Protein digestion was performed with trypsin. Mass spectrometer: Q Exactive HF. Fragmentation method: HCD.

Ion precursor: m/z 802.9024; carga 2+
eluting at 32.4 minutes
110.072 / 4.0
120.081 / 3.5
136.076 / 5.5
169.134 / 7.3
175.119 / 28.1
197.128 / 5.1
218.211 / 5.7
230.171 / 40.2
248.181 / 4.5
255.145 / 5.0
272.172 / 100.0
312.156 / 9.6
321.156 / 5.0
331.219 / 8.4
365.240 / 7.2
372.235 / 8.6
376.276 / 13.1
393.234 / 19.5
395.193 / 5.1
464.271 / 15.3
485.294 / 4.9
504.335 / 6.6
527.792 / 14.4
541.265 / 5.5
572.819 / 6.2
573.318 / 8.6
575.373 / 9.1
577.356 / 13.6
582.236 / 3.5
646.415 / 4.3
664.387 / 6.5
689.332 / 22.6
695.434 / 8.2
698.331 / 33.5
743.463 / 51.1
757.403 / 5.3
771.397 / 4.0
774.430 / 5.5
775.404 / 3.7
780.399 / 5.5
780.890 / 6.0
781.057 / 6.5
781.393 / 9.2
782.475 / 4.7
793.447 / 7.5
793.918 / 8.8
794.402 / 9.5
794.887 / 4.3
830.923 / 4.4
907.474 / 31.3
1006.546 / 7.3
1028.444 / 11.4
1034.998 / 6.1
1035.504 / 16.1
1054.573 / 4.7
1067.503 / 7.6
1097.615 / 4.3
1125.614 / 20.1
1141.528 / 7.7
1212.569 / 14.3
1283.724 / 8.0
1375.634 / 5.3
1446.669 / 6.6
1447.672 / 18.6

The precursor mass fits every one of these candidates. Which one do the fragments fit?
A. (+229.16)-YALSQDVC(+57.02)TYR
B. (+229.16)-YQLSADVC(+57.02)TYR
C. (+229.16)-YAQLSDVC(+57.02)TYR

A ((+229.16)-YALSQDVC(+57.02)TYR). For the b and y ions, the match counts are 11 for A, 6 for B and 8 for C.

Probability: 0.99
Assignments:
- y1, 175.119
- y5, 698.331
- y8, 1028.444
- y9, 1141.528
- y10, 1212.569
- b1, 393.234
- b2, 464.271
- b3, 577.356
- b4, 664.387
- b6, 907.474
- b7, 1006.546
- y2-NH3, 321.156
- y4-NH3, 582.236
- b5-H2O, 774.430
- a1, 365.240
- Imm-Y, 136.076
- tag ion, 230.171